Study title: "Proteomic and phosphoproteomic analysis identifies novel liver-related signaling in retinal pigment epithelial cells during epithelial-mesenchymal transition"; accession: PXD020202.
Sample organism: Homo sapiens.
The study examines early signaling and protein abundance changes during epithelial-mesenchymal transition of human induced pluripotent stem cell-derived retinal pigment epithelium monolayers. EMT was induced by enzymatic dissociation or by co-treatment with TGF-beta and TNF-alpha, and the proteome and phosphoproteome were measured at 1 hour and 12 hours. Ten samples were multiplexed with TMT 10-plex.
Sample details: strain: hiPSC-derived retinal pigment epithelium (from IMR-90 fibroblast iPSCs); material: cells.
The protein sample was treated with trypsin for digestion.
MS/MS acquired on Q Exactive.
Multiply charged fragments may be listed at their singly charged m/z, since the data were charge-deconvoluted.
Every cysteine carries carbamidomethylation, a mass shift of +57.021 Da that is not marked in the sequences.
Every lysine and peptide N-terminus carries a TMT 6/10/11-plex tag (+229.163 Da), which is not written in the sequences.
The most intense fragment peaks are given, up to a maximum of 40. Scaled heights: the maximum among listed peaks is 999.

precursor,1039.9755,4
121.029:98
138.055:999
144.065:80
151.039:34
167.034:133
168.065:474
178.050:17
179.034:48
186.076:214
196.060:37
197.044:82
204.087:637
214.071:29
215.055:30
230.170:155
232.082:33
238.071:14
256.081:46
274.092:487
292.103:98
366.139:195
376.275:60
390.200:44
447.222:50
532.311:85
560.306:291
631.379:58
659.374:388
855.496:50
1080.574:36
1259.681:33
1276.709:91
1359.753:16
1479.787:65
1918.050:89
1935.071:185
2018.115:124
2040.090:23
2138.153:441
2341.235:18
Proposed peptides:
1) CGLVPVLAENYNK with an N-glycan of about 2222 Da, composition not settled [good]
Measured neutral mass: 4155.873 Da
Annotated peaks:
* 138.055 = HexNAc fragment
* 204.087 = HexNAc
* 274.092 = NeuAc-H2O
* 168.065 = HexNAc-2H2O
* 2138.153 = Y1
* 659.374 = b4
* 560.306 = b3
* 186.076 = HexNAc-H2O
* 366.139 = HexHexNAc
* 1935.071 = Y0
* 230.170 = tag ion
* 292.103 = NeuAc
* 1276.709 = y9
* 532.311 = a3
* 144.065 = HexNAc fragment
* 376.275 = y1
* 631.379 = a4
* 447.222 = b2
* 855.496 = b6
* 390.200 = b1
* 1259.681 = y9-NH3
* 2341.235 = Y2